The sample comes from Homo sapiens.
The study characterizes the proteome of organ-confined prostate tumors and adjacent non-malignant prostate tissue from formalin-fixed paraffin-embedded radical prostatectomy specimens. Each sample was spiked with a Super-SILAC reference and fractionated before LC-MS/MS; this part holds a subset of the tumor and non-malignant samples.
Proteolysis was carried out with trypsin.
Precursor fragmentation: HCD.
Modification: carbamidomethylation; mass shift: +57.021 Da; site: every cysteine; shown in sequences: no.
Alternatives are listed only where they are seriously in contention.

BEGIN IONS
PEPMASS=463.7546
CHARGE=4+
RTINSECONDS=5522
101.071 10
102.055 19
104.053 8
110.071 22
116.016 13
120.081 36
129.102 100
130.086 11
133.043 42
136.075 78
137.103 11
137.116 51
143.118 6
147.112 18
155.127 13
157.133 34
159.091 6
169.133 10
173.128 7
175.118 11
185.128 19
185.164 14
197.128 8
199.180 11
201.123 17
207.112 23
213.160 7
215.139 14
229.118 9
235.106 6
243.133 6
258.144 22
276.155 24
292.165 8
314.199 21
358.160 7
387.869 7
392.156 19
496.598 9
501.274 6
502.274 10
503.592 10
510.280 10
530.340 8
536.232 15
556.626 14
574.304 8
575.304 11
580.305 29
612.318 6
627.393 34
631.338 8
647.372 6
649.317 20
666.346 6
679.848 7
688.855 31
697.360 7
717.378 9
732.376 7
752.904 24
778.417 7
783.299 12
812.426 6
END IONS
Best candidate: LAYKDLEIQMKKDEK, probability 99%
Share of listed intensity explained: 47% | Cleavages seen: 10 of 14 | Protein: ADP-ribosylation factor GTPase-activating protein 3 (ARFGAP3, Q9NP61) | Residues: 277-291 | Species: Homo sapiens
Fragment ions: 101.071 Imm-Q | 102.055 Imm-E | 104.053 Imm-M | 129.102 y1-H2O | 130.086 y1-NH3 | 136.075 Imm-Y | 147.112 y1 | 157.133 a2 | 185.128 b2 | 258.144 y2-H2O | 276.155 y2 | 358.160 int(DLE) | 502.274 y12^3 | 510.280 y8^2 | 556.626 y13^3 | 580.305 y14^3 | 631.338 y10^2 | 647.372 y5 | 679.848 y11-H2O^2 | 688.855 y11^2 | 752.904 y12^2 | 778.417 y6